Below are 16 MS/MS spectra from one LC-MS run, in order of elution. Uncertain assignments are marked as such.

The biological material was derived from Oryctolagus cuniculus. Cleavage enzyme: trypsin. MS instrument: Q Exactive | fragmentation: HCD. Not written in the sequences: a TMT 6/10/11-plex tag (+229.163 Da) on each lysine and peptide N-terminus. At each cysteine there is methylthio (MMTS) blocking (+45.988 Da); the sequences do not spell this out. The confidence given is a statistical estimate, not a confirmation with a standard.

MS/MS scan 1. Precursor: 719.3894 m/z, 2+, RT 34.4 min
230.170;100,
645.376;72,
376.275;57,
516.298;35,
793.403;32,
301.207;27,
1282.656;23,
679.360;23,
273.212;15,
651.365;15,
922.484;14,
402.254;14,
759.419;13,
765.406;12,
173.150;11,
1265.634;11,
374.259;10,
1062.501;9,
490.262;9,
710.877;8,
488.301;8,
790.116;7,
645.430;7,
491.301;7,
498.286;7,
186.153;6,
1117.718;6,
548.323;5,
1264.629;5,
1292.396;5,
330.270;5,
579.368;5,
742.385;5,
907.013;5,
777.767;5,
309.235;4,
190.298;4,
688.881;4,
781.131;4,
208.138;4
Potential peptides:
1. ATNYNPGDK (confidence 99%)
Peak assignments:
  376.275 y1
  491.301 y2
  548.323 y3
  645.376 y4
  759.419 y5
  922.484 y6
  301.207 b1
  402.254 b2
  516.298 b3
  679.360 b4
  793.403 b5
  1062.501 b8
  742.385 y5-NH3
  498.286 b3-H2O
  273.212 a1
  374.259 a2
  488.301 a3
  651.365 a4
  765.406 a5
  710.877 precursor-NH3²⁺
  230.170 whole tag

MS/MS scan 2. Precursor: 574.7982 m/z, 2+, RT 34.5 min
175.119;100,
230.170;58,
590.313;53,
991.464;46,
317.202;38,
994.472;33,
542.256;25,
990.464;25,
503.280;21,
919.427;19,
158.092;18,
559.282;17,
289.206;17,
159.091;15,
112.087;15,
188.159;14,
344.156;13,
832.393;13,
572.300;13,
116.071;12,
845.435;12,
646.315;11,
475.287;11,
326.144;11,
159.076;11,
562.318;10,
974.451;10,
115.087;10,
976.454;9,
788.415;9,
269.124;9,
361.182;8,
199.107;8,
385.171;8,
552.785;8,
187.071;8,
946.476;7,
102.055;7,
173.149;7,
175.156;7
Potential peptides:
1. SWSPTGER (confidence 99%)
From protein: CD34 molecule (CD34, A0A5F9CGD3)
Peak assignments:
  175.119 y1
  361.182 y3
  559.282 y5
  646.315 y6
  832.393 y7
  317.202 b1
  503.280 b2
  590.313 b3
  788.415 b5
  845.435 b6
  158.092 y1-NH3
  344.156 y3-NH3
  542.256 y5-NH3
  572.300 b3-H2O
  289.206 a1
  475.287 a2
  562.318 a3
  159.076 int. TG
  187.071 int. GE
  199.107 int. PT
  385.171 int. PTGE
  102.055 immonium E
  112.087 immonium R-NH3
  159.091 immonium W
  230.170 whole tag

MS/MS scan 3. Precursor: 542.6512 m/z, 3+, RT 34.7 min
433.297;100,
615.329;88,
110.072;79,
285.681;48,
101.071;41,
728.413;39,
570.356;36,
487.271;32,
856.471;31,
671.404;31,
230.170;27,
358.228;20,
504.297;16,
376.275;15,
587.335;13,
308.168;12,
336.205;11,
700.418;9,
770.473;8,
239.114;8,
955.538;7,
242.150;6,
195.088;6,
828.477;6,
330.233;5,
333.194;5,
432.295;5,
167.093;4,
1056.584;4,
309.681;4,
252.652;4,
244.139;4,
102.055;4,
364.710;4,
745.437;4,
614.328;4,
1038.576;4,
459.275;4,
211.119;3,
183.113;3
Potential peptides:
1. QEQIQVTHGK (confidence 99%)
From protein: Titin (titin, O97791)
Peak assignments:
  376.275 y1
  433.297 y2
  570.356 y3
  285.681 y3²⁺
  671.404 y4
  336.205 y4²⁺
  770.473 y5
  358.228 b1
  487.271 b2
  615.329 b3
  728.413 b4
  856.471 b5
  955.538 b6
  1056.584 b7
  1038.576 b7-H2O
  330.233 a1
  459.275 a2
  587.335 a3
  700.418 a4
  828.477 a5
  167.093 int. HG-CO
  195.088 int. HG
  211.119 int. TH-CO
  239.114 int. TH
  242.150 int. QI
  101.071 immonium Q
  102.055 immonium E
  110.072 immonium H
  230.170 whole tag

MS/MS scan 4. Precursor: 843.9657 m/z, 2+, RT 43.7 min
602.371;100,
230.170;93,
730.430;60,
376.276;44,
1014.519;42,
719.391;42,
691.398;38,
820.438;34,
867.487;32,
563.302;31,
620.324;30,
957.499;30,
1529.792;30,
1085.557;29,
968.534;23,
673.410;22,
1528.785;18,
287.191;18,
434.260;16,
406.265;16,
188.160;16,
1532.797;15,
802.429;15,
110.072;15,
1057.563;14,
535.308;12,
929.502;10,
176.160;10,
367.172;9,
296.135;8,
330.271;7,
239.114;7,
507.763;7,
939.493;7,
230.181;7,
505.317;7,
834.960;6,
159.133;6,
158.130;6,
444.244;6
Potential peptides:
1. GFEGVTHGAPEK (confidence 99%)
From protein: Very long-chain specific acyl-CoA dehydrogenase, mitochondrial (ACADVL, G1SS41)
Peak assignments:
  376.276 y1
  505.317 y2
  602.371 y3
  673.410 y4
  730.430 y5
  867.487 y6
  968.534 y7
  287.191 b1
  434.260 b2
  563.302 b3
  620.324 b4
  719.391 b5
  820.438 b6
  957.499 b7
  1014.519 b8
  507.763 b8²⁺
  1085.557 b9
  802.429 b6-H2O
  939.493 b7-H2O
  406.265 a2
  535.308 a3
  691.398 a5
  929.502 a7
  1057.563 a9
  834.960 precursor-H2O²⁺
  239.114 int. TH
  296.135 int. THG
  367.172 int. THGA
  110.072 immonium H
  230.170 whole tag

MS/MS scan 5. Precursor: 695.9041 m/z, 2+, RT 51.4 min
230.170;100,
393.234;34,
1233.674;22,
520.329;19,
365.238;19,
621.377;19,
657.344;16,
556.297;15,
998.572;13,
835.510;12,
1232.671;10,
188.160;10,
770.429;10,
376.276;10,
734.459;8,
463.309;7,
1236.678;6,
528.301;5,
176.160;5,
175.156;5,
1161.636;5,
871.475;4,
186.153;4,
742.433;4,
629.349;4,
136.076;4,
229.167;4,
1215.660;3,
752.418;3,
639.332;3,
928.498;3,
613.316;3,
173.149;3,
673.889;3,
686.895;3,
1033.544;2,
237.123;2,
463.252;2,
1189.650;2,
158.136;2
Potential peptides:
1. YYTLTGSK (confidence 99%)
From protein: Very long-chain specific acyl-CoA dehydrogenase, mitochondrial (ACADVL, G1SS41)
Peak assignments:
  376.276 y1
  463.309 y2
  520.329 y3
  621.377 y4
  734.459 y5
  835.510 y6
  998.572 y7
  393.234 b1
  556.297 b2
  657.344 b3
  770.429 b4
  871.475 b5
  928.498 b6
  639.332 b3-H2O
  752.418 b4-H2O
  365.238 a1
  528.301 a2
  629.349 a3
  742.433 a4
  686.895 precursor-H2O²⁺
  136.076 immonium Y
  230.170 whole tag

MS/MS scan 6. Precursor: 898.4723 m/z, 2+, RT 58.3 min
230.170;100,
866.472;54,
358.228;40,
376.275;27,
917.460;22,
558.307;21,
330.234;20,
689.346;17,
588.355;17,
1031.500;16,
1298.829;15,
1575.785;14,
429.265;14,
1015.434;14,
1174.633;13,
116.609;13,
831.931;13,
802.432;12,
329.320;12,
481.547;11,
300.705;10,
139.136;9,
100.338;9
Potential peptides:
1. QAEMLDNLM[+15.9949]EK (confidence 99%)
From protein: Adenylate kinase 2, mitochondrial (AK2, A0A5F9DRD9)
Peak assignments:
  376.275 y1
  358.228 b1
  429.265 b2
  558.307 b3
  689.346 b4
  802.432 b5
  917.460 b6
  1031.500 b7
  588.355 y3-CH4SO
  1174.633 y8-CH4SO
  330.234 a1
  866.472 precursor-CH4SO²⁺
  230.170 whole tag

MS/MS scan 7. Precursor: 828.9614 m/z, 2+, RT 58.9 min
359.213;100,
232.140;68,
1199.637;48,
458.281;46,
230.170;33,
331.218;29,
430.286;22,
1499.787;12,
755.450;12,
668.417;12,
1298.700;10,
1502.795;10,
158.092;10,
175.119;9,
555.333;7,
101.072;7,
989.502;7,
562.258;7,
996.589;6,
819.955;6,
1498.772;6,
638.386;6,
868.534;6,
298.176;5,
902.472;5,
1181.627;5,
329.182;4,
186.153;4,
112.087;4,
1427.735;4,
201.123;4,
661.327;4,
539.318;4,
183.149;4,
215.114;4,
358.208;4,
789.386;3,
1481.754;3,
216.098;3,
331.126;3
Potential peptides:
1. EVPISLQVSQDGR (confidence 99%)
Peak assignments:
  175.119 y1
  232.140 y2
  562.258 y5
  661.327 y6
  789.386 y7
  902.472 y8
  989.502 y9
  1199.637 y11
  1298.700 y12
  359.213 b1
  458.281 b2
  555.333 b3
  668.417 b4
  755.450 b5
  868.534 b6
  996.589 b7
  158.092 y1-NH3
  215.114 y2-NH3
  1181.627 y11-H2O
  331.218 a1
  430.286 a2
  819.955 precursor-H2O²⁺
  201.123 int. IS
  216.098 int. SQ
  298.176 int. PIS
  329.182 int. SLQ
  331.126 int. SQD
  539.318 int. PISLQ
  638.386 int. PISLQV
  101.072 immonium Q
  112.087 immonium R-NH3
  230.170 whole tag

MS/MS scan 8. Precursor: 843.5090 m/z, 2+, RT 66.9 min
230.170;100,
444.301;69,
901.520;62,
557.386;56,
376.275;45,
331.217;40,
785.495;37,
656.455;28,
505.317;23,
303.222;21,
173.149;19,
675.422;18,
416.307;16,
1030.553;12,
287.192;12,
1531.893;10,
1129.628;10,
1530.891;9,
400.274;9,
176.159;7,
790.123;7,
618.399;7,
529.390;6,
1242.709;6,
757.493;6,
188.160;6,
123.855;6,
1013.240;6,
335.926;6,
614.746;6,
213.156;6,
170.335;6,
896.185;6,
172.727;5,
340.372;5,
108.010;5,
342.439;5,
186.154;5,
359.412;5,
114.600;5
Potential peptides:
1. TLIVEPEGIEK (confidence 99%)
Peak assignments:
  376.275 y1
  505.317 y2
  618.399 y3
  675.422 y4
  901.520 y6
  1030.553 y7
  1129.628 y8
  1242.709 y9
  331.217 b1
  444.301 b2
  557.386 b3
  656.455 b4
  785.495 b5
  303.222 a1
  416.307 a2
  529.390 a3
  230.170 whole tag

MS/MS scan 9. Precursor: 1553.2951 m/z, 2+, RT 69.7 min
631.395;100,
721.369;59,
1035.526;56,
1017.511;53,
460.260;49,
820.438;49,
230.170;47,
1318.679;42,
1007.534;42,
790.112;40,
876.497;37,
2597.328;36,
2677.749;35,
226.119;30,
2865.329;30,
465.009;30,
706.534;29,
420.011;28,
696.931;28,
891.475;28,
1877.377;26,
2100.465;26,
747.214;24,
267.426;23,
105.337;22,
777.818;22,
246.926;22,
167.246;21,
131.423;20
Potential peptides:
1. TEFNVAGSIPTSEPQPDMVGSTPASK (confidence 90%)
From protein: PPARGC1 and ESRR induced regulator, muscle 1 (PERM1, G1TUY2)
Peak assignments:
  631.395 y4
  876.497 y7
  1318.679 y11
  460.260 b2
  721.369 b4
  820.438 b5
  891.475 b6
  1035.526 b8
  1017.511 b8-H2O
  1007.534 a8
  226.119 int. PQ
  230.170 whole tag

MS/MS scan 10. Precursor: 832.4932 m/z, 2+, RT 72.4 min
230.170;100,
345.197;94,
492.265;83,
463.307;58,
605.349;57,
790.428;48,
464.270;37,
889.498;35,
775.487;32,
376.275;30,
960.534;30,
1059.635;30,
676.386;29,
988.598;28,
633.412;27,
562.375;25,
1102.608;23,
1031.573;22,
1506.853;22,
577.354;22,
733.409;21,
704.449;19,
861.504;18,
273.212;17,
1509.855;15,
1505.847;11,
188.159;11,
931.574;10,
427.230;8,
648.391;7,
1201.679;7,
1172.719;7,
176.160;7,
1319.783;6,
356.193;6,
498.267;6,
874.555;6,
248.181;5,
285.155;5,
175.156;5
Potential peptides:
1. DFLAGGVAAAVSK (confidence 99%)
Peak assignments:
  376.275 y1
  463.307 y2
  562.375 y3
  633.412 y4
  704.449 y5
  775.487 y6
  874.555 y7
  931.574 y8
  988.598 y9
  1059.635 y10
  1172.719 y11
  1319.783 y12
  345.197 b1
  492.265 b2
  605.349 b3
  676.386 b4
  733.409 b5
  790.428 b6
  889.498 b7
  960.534 b8
  1031.573 b9
  1102.608 b10
  1201.679 b11
  464.270 a2
  577.354 a3
  648.391 a4
  861.504 a7
  285.155 int. AGGV
  230.170 whole tag

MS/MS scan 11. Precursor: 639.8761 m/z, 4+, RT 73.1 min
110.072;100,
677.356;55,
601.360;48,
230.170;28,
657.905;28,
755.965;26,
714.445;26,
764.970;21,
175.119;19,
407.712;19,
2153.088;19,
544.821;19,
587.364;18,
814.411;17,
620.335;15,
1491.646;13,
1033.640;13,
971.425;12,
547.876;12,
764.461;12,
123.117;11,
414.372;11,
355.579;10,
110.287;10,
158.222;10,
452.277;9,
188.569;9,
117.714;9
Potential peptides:
1. ELSDGKLILTLTHGSAVSTR (confidence 90%)
From protein: Fatty acid binding protein 3 (FABP3, G1T7R1)
Peak assignments:
  175.119 y1
  620.335 y6
  677.356 y7
  814.411 y8
  407.712 y8²⁺
  544.821 b6²⁺
  601.360 b7²⁺
  657.905 b8²⁺
  714.445 b9²⁺
  764.970 b10²⁺
  755.965 b10-H2O²⁺
  110.072 immonium H
  230.170 whole tag

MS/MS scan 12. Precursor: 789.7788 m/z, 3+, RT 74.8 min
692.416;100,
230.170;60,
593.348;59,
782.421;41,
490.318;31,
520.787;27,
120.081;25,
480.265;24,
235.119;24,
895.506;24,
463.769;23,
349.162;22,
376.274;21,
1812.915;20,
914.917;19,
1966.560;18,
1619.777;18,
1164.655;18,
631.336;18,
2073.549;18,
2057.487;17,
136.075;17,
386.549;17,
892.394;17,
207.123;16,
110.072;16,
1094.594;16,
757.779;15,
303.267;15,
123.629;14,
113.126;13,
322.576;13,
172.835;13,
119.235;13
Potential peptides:
1. YSLVPHNYGLVLYENK (confidence 99%)
From protein: Protein Niban 2 (NIBAN2, G1SMT2)
Peak assignments:
  376.274 y1
  490.318 y2
  782.421 y4
  895.506 y5
  480.265 b2
  593.348 b3
  692.416 b4
  463.769 b6²⁺
  520.787 b7²⁺
  207.123 int. PH-CO
  235.119 int. PH
  349.162 int. PHN
  110.072 immonium H
  136.075 immonium Y
  230.170 whole tag

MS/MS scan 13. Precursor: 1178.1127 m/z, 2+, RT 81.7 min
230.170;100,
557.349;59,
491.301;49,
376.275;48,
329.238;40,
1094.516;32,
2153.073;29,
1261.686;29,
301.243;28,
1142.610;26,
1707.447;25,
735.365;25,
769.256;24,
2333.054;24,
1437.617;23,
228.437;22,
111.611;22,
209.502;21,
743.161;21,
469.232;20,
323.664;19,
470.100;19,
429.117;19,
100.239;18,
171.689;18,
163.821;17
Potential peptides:
1. VLDVSNSFAVPFDEDDK (confidence 90%)
From protein: 26S proteasome non-ATPase regulatory subunit 7 (PSMD7, G1SVT4)
Peak assignments:
  376.275 y1
  491.301 y2
  735.365 y4
  1094.516 y7
  329.238 b1
  557.349 b3
  1261.686 b10
  301.243 a1
  230.170 whole tag

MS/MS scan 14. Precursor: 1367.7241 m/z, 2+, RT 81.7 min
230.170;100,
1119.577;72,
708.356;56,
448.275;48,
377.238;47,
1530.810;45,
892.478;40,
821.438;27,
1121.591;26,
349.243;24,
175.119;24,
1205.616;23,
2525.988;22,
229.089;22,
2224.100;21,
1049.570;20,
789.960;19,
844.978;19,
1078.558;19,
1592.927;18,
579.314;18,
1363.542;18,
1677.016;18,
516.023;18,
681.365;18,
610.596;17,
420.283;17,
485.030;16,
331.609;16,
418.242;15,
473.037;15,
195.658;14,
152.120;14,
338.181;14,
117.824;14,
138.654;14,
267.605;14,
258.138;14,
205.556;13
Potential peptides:
1. FAMELAGQQPISLPPSTNSVVYR (confidence 90%)
From protein: Multifunctional fusion protein (ALDH4A1, G1T970)
Peak assignments:
  175.119 y1
  338.181 y2
  1119.577 y10
  377.238 b1
  448.275 b2
  579.314 b3
  708.356 b4
  821.438 b5
  892.478 b6
  1205.616 b9
  349.243 a1
  420.283 a2
  230.170 whole tag

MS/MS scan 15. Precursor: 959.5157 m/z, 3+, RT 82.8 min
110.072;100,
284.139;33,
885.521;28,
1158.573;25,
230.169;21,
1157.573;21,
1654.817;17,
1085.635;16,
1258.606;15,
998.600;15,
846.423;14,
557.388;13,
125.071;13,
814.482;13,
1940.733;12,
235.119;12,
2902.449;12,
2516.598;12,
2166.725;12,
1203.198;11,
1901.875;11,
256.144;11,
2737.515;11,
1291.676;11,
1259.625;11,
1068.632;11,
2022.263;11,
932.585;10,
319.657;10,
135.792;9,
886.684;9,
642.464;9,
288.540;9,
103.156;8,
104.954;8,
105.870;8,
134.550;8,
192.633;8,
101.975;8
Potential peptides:
1. LTIQEALSHPWITPVDNQQAMVR (confidence 90%)
From protein: Death associated protein kinase 2 (DAPK2, A0A5F9C8L0)
Peak assignments:
  846.423 y7
  1157.573 y10
  1258.606 y11
  1654.817 y14
  557.388 b3
  814.482 b5
  885.521 b6
  998.600 b7
  1085.635 b8
  235.119 int. HP
  256.144 int. PW-CO
  284.139 int. PW
  110.072 immonium H
  230.169 whole tag
  1158.573 y10+i

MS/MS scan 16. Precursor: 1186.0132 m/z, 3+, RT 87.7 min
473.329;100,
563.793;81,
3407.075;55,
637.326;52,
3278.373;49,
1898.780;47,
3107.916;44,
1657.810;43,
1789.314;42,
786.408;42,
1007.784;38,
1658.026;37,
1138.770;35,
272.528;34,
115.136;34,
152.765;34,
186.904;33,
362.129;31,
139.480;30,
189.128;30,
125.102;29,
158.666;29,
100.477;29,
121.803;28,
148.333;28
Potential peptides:
1. FGHSQTPAAFLSALLPSQPPPAAVNALGLPK (confidence 60%)
Peak assignments:
  473.329 y2
  786.408 b5
  563.793 b9²⁺
  637.326 b10²⁺